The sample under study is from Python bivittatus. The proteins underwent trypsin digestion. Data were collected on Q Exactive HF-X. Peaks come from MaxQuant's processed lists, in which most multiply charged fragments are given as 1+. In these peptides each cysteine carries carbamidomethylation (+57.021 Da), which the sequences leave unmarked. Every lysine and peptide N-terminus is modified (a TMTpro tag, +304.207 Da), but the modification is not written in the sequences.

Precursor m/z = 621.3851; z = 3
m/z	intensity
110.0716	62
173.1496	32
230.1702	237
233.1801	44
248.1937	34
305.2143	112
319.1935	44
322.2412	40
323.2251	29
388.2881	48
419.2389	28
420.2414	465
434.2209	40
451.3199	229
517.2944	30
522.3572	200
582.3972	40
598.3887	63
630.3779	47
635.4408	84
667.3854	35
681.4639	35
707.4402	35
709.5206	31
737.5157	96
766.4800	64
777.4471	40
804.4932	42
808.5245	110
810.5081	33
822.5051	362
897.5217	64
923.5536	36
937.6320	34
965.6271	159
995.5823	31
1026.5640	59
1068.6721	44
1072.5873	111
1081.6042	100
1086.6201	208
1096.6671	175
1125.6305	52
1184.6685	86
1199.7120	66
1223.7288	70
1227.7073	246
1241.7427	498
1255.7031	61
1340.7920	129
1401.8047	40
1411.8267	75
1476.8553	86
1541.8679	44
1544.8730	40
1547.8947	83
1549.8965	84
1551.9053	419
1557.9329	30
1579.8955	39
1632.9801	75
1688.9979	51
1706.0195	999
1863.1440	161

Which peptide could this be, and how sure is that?
KVEMMIAK (prob. 0.99)

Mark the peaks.
305.2143: tag ion; 451.3199: y1; 522.3572: y2; 635.4408: y3; 709.5206: a1; 737.5157: b1; 766.4800: y4; 897.5217: y5; 937.6320: a3; 965.6271: b3; 1026.5640: y6; 1068.6721: a4; 1096.6671: b4; 1125.6305: y7; 1199.7120: a5; 1227.7073: b5; 1340.7920: b6; 1411.8267: b7

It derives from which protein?
Aspartate aminotransferase (GOT1, A0A9F2N4W2), residues 58 to 65.